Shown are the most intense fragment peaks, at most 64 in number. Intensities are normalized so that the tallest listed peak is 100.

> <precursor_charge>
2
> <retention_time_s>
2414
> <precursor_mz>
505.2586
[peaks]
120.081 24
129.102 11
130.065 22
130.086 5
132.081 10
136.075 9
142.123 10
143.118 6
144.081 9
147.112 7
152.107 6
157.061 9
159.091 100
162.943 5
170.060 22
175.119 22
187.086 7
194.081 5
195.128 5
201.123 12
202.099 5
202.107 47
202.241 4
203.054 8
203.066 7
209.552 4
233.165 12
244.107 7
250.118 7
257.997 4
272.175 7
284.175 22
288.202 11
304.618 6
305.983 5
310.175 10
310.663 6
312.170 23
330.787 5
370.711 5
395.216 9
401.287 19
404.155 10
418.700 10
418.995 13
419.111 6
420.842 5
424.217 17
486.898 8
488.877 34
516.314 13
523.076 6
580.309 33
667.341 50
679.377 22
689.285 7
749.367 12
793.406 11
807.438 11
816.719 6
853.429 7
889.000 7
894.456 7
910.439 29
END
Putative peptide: VGWSGVNYK
ID confidence: almost certain
Modified residues: none
Elemental formula: C47H68N12O13
Precursor mass error: -0.2 ppm
Intensity explained: 33%
Bond coverage: 6 of 8
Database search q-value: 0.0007
Source protein: Oxidoreductase (THSYN_24365, A0A2K8UEA7)
Position in protein: 37-45
Species: Candidatus Thiodictyon
Precursor neutral mass: 1008.503 Da
Annotated peaks:
m/z 129.102: a2
m/z 130.086: y1-NH3
m/z 136.075: immonium Y
m/z 147.112: y1
m/z 159.091: immonium W
m/z 310.175: y2
m/z 418.700: y7-NH3(2+)
m/z 424.217: y3
m/z 580.309: y5
m/z 667.341: y6
m/z 910.439: y8

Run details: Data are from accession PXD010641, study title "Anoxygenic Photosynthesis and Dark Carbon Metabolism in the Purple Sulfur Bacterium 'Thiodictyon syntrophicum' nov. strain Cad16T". The sample was taken from Candidatus Thiodictyon syntrophicum str. Cad16. Cell pellets lysed in sodium deoxycholate, sonicated, digested with iST kit; nanoLC C18 column, Q Exactive DDA, label-free quantification with MaxQuant. Conditions of this sample: strain: Cad16T; genome: GCA_002813775.1; material: cells from in situ dialysis bag culture; medium: autotrophic Pfennig's medium II; setting: Lake Cadagno chemocline, in situ. Proteolytic enzyme: trypsin. Fragmentation was carried out by HCD, with Q Exactive as the instrument.